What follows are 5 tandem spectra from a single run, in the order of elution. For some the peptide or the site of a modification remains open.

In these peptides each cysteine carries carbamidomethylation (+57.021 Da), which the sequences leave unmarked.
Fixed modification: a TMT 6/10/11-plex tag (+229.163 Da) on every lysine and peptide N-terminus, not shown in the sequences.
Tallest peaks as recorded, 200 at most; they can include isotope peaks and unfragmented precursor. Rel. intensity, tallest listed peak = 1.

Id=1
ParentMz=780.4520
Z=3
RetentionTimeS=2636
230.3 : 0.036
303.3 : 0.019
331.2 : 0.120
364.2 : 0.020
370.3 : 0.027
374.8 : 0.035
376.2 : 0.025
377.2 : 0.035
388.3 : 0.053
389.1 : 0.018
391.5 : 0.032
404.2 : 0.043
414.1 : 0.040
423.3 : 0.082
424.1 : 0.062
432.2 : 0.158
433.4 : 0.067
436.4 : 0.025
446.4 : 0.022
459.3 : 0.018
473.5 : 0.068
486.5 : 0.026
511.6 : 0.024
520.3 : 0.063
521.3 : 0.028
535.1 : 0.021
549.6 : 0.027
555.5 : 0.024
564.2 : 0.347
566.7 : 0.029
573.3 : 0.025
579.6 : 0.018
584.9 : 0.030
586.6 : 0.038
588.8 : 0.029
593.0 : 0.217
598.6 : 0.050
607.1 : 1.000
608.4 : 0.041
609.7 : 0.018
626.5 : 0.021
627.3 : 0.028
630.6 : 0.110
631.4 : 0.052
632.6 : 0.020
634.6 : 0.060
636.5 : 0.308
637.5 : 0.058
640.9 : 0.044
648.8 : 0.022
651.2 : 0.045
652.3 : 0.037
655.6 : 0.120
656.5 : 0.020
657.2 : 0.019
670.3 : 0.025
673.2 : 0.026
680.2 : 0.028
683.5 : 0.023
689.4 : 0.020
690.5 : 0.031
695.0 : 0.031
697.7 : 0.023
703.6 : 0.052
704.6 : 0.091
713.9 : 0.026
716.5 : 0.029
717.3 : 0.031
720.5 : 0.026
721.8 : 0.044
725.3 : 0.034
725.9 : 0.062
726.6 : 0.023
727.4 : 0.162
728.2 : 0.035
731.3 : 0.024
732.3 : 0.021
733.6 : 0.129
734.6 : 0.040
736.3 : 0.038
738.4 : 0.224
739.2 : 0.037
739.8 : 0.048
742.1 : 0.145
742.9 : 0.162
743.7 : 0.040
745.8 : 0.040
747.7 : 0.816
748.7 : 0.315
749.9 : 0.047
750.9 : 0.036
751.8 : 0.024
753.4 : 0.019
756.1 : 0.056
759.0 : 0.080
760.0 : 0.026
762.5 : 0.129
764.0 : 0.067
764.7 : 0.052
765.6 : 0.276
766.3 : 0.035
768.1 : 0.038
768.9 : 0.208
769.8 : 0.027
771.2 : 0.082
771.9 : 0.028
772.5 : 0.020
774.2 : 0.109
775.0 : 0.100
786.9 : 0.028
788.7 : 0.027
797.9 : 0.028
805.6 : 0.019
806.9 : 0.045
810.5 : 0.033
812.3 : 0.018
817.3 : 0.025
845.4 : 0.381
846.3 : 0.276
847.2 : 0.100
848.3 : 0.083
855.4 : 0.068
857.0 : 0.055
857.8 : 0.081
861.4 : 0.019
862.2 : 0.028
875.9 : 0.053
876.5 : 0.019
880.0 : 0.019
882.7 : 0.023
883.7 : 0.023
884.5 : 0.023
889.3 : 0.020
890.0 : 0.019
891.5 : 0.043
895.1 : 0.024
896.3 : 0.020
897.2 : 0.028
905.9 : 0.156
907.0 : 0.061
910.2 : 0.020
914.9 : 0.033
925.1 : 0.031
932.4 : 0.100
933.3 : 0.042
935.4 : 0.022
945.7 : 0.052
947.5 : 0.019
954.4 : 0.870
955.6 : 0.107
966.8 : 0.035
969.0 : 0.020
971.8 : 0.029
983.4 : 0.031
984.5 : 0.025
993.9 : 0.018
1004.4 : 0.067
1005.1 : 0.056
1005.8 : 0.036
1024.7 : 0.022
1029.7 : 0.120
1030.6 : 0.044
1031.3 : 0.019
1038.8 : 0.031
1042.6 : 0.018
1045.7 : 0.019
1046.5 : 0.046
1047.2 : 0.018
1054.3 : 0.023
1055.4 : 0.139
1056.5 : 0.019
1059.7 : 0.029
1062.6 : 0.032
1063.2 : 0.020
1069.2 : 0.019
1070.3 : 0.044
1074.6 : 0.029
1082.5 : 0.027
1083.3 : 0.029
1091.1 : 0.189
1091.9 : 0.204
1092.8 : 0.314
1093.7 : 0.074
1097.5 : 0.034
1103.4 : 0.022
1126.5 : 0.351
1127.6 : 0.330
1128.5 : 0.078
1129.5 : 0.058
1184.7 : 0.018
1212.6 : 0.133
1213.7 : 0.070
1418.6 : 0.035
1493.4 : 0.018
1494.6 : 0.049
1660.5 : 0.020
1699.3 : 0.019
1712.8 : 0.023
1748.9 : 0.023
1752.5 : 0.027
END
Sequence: TTPPTQKPPSPPMSGK at M+1
Assignment confidence: secure
Ions assigned:
m/z 376.2: y1
m/z 520.3: y3
m/z 845.4: y6
m/z 423.3: y6++
m/z 932.4: y7
m/z 1029.7: y8
m/z 1126.5: y9
m/z 564.2: y9++
m/z 742.9: y10++
m/z 905.9: y13++
m/z 954.4: y14++
m/z 636.5: y14+++
m/z 331.2: b1
m/z 432.2: b2
m/z 626.5: b4
m/z 727.4: b5
m/z 855.4: b6
m/z 1212.6: b7
m/z 607.1: b7++
m/z 655.6: b8++
m/z 747.7: b10++
m/z 733.6: y10-H2O++
m/z 738.4: b10-H2O++
m/z 774.2: prec-H2O+++
m/z 521.3: y3 isotope
m/z 933.3: y7 isotope
m/z 1030.6: y8 isotope
m/z 1213.7: b7 isotope

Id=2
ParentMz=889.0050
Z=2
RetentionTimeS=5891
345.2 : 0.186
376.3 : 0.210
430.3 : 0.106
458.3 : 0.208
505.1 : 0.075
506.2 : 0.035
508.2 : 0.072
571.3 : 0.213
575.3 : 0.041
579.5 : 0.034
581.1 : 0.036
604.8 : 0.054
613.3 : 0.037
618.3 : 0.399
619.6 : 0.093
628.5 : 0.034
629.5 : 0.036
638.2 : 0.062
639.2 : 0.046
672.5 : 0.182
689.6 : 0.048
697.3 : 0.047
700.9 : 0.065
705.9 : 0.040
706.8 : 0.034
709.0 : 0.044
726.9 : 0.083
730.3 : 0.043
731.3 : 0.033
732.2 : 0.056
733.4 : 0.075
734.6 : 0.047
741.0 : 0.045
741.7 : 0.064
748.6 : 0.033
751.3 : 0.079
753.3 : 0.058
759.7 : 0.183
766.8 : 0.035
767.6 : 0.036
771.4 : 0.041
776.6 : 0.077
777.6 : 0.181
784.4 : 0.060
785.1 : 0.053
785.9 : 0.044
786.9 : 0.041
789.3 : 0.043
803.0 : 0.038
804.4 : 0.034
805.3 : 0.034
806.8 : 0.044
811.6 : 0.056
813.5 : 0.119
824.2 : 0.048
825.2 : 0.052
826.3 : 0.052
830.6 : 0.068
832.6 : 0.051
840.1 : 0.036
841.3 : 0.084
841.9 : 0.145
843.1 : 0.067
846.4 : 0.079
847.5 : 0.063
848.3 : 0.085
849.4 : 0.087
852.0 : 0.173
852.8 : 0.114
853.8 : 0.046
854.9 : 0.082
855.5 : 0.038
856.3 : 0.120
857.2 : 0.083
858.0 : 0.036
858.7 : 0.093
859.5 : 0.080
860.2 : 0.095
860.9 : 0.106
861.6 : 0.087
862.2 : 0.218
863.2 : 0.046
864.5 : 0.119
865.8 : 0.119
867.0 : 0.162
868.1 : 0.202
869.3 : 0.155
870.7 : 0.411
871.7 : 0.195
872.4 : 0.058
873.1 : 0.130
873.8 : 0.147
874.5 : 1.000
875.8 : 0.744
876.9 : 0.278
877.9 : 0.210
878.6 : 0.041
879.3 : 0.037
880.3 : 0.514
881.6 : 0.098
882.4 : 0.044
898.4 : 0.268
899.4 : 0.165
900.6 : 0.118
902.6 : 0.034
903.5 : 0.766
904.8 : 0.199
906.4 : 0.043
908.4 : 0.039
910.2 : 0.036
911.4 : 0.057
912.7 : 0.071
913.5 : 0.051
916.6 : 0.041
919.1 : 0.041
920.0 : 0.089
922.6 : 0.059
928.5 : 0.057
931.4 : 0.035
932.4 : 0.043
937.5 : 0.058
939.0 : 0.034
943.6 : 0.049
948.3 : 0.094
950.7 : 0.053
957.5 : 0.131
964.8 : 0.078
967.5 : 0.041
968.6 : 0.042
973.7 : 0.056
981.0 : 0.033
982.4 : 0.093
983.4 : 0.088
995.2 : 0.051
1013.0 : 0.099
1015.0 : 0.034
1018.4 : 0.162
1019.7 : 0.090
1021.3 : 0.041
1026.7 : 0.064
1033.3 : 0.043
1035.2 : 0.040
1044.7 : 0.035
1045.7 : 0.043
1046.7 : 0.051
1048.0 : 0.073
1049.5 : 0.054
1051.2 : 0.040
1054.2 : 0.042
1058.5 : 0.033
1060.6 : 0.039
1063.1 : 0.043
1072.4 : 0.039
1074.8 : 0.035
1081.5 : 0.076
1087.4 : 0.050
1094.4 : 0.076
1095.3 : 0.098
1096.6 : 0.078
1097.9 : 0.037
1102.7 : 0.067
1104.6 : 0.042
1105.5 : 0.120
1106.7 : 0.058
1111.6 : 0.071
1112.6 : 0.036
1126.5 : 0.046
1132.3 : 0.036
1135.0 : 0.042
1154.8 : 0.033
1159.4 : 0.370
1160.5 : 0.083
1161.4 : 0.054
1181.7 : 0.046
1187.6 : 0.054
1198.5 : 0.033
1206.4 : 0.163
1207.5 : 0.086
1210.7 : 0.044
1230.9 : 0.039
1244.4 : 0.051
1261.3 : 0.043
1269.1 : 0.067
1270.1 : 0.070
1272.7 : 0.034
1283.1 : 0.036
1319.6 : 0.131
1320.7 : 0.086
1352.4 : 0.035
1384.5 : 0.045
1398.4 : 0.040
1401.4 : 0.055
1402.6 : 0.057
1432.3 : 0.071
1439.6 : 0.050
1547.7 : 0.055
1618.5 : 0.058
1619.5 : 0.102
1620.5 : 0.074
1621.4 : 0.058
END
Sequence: DILTSN[Deamidated]GIDIEK
Assignment confidence: secure
Ions assigned:
m/z 376.3: y1
m/z 618.3: y3
m/z 733.4: y4
m/z 903.5: y6
m/z 1018.4: y7
m/z 1105.5: y8
m/z 1206.4: y9
m/z 1319.6: y10
m/z 345.2: b1
m/z 458.3: b2
m/z 571.3: b3
m/z 672.5: b4
m/z 759.7: b5
m/z 874.5: b6
m/z 931.4: b7
m/z 1044.7: b8
m/z 1159.4: b9
m/z 1272.7: b10
m/z 856.3: b6-H2O
m/z 913.5: b7-H2O
m/z 430.3: a2
m/z 880.3: prec-H2O++
m/z 857.2: b6-H2O isotope
m/z 1106.7: y8 isotope
m/z 1160.5: b9 isotope
m/z 1207.5: y9 isotope
m/z 1320.7: y10 isotope

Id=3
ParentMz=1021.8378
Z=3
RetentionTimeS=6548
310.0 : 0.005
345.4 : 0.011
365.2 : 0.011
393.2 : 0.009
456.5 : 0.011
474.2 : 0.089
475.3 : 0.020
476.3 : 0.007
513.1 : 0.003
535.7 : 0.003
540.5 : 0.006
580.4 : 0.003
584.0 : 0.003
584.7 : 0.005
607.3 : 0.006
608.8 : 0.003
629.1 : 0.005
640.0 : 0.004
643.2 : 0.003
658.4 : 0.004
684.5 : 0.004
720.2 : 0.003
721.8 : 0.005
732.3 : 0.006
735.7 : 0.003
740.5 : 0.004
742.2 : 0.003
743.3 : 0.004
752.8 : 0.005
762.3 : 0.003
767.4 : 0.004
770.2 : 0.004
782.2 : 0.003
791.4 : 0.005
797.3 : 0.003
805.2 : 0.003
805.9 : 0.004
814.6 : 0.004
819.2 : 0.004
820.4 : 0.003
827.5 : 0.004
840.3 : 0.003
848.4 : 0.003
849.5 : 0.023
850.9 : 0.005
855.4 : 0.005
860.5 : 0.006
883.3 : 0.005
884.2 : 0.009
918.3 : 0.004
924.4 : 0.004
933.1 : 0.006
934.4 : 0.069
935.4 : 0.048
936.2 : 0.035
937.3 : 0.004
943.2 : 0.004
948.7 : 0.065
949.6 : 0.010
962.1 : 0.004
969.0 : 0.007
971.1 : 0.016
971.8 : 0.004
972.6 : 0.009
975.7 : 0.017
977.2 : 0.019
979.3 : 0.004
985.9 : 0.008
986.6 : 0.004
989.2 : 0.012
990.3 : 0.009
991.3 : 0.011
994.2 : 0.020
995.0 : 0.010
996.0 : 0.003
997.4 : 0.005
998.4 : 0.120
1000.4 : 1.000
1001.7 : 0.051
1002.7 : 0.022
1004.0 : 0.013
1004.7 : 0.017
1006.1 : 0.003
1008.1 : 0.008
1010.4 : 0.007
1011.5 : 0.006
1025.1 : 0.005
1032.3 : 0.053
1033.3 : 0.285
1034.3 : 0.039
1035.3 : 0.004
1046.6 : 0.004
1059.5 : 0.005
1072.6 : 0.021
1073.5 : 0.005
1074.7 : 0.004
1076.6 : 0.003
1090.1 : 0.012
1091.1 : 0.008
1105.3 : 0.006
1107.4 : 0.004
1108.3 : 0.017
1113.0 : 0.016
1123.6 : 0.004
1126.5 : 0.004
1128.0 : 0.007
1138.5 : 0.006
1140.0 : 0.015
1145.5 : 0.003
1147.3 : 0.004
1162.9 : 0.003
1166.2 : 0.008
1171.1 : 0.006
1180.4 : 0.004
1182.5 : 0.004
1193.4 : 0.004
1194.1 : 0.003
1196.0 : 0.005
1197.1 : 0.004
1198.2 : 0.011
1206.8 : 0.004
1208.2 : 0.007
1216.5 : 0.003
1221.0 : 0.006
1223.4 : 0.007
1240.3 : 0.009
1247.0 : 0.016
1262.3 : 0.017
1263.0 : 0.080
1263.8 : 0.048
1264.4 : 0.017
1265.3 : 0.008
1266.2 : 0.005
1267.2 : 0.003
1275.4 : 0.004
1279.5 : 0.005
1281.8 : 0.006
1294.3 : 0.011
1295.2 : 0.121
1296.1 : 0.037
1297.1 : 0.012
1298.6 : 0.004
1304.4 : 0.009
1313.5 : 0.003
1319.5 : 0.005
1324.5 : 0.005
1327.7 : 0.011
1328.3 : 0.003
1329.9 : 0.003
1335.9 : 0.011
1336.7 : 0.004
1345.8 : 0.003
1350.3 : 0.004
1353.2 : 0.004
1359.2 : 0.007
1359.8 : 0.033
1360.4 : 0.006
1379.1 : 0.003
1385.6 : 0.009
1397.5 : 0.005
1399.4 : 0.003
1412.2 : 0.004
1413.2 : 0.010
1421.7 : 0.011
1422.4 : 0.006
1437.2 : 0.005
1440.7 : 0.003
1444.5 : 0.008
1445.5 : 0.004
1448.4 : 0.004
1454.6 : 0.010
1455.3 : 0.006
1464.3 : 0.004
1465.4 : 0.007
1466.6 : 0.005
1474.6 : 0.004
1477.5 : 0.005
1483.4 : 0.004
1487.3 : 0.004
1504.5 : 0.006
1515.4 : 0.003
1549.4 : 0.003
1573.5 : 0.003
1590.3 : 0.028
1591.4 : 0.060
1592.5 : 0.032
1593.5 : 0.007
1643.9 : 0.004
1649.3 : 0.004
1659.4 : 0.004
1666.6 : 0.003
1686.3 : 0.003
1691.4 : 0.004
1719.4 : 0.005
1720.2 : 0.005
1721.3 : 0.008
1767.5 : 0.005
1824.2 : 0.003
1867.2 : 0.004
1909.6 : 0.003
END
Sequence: YMM[Oxidation]IVDPAISSAGPAGSYRPYDEGLR at M+2
Assignment confidence: uncertain
Other possibilities: YM[Oxidation]MIVDPAISSAGPAGSYRPYDEGLR at M+2, uncertain
The fragments leave the site open.
Ions assigned for the first candidate:
m/z 474.2: y4
m/z 849.5: y7
m/z 948.7: y18++
m/z 1032.3: y20++
m/z 998.4: b6
m/z 475.3: y4 isotope

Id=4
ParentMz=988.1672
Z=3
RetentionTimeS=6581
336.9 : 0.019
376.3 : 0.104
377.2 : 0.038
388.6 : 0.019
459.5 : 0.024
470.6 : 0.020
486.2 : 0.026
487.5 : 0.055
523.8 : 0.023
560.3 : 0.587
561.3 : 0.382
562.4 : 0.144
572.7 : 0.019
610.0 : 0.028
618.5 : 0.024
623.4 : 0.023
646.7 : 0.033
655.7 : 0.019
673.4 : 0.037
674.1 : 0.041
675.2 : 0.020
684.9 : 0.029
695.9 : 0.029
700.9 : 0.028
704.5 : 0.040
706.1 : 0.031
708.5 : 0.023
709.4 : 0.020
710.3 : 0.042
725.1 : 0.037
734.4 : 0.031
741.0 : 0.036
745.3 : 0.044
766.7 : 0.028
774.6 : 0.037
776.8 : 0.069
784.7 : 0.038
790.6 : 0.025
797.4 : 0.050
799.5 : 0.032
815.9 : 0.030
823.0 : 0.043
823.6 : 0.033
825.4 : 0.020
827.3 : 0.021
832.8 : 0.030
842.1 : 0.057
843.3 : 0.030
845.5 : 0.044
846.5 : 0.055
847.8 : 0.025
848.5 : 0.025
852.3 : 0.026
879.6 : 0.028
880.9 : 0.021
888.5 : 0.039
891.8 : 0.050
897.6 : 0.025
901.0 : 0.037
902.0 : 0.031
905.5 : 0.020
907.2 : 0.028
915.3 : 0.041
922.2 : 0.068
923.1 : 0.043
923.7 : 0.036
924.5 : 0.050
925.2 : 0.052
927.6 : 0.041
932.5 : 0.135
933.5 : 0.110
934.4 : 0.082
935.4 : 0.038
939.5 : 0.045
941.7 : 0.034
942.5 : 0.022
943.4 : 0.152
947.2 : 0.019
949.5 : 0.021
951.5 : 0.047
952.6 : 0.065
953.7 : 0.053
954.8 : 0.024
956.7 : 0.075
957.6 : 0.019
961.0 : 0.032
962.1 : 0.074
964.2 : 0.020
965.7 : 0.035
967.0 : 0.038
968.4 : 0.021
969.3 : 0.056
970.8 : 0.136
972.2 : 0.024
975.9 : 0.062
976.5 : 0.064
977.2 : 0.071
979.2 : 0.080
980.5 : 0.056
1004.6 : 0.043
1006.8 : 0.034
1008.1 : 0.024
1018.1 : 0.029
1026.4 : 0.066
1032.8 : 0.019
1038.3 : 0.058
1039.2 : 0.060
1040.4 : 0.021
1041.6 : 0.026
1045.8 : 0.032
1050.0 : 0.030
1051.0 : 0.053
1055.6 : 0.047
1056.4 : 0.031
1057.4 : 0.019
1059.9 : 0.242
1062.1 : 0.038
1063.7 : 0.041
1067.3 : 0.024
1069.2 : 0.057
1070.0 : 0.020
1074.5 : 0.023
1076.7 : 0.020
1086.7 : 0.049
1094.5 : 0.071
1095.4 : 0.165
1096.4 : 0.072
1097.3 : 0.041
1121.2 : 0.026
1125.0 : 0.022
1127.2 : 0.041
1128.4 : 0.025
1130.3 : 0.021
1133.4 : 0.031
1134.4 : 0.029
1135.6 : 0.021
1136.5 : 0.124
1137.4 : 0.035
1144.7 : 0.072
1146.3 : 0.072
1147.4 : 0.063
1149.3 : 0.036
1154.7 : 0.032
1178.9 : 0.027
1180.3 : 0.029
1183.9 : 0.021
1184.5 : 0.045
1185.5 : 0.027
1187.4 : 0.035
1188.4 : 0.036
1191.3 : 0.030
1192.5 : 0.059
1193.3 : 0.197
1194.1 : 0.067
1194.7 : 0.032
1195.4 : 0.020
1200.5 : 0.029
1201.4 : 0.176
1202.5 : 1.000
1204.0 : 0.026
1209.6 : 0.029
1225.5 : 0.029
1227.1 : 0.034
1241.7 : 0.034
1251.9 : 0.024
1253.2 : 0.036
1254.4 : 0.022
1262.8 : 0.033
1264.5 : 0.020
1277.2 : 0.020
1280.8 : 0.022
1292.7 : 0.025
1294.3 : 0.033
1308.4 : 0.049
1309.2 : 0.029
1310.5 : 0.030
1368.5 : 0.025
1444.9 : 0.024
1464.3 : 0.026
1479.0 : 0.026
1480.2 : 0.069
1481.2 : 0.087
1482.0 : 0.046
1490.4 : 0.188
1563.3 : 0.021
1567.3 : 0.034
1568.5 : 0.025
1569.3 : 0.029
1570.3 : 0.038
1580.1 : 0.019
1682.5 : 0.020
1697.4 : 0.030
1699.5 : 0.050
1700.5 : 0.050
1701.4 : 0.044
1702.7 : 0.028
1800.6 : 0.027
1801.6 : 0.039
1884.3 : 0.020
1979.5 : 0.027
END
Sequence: YTDVDTGLGTDLSMTTQSGDLPSK at M+2
Assignment confidence: secure
Ions assigned:
m/z 376.3: y1
m/z 560.3: y3
m/z 673.4: y4
m/z 845.5: y6
m/z 932.5: y7
m/z 708.5: b4
m/z 924.5: b6
m/z 1094.5: b8
m/z 1201.4: b21++
m/z 377.2: y1 isotope

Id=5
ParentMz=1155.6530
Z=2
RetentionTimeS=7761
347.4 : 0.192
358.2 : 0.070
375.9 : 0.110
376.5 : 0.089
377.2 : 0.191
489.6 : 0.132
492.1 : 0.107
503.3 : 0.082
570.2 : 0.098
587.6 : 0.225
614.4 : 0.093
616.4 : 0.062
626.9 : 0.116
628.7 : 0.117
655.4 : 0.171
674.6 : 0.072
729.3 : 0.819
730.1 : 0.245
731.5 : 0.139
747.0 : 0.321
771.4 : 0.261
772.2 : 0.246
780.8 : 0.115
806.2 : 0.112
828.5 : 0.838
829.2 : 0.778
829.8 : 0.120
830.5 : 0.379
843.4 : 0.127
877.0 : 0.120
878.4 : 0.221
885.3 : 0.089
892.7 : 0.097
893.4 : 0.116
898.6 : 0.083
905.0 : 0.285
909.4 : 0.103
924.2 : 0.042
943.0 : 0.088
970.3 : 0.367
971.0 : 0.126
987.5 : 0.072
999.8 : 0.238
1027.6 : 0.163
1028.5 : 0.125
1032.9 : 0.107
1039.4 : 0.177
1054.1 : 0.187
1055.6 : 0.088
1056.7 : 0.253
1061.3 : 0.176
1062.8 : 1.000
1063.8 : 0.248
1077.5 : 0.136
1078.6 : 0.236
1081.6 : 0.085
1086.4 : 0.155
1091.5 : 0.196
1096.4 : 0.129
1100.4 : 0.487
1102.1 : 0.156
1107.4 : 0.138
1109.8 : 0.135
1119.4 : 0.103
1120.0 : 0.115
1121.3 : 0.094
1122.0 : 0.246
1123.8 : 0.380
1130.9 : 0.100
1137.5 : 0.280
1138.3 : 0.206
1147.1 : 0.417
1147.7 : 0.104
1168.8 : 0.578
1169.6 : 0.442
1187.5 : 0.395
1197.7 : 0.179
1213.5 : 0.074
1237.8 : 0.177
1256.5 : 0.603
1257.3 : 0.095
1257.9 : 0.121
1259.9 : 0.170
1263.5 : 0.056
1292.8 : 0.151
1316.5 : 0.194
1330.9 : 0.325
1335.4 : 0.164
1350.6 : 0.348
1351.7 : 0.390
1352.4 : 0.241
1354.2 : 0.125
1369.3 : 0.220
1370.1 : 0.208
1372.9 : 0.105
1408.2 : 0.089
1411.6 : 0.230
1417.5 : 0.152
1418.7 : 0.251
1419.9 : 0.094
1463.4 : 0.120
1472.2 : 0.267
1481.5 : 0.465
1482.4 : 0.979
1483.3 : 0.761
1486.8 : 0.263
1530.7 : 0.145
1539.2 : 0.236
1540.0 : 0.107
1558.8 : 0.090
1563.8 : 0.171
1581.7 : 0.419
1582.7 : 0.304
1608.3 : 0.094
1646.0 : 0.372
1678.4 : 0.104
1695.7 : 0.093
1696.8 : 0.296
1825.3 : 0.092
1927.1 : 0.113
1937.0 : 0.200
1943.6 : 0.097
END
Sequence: QQQDYYLSILGPANIK at M+1
Assignment confidence: outside chance
Other possibilities: QQQ[Deamidated]DYYLSILGPANIK, outside chance; QQ[Deamidated]QDYYLSILGPANIK, outside chance
The 1 Da shift has two readings: isotope or deamidation.
Ions assigned for the first candidate:
m/z 674.6: y4
m/z 771.4: y5
m/z 828.5: y6
m/z 1695.7: y13
m/z 614.4: b3
m/z 729.3: b4
m/z 1055.6: b6
m/z 1168.8: b7
m/z 1481.5: b10
m/z 1350.6: b9-H2O
m/z 1027.6: a6
m/z 1147.1: prec-NH3++
m/z 730.1: b4 isotope
m/z 1169.6: b7 isotope

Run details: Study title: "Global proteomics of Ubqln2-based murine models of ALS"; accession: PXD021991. The study's record names Homo sapiens and Mus musculus. Experimental condition: material: hippocampus; tmt channels: Ubqln2 knockout and wild type littermates mixed; method: TMT10-plex SPS-MS3, Orbitrap Fusion; fraction: 1. Digested with trypsin. The fragmentation method was CID. Fragment m/z values are accurate only to about 0.5.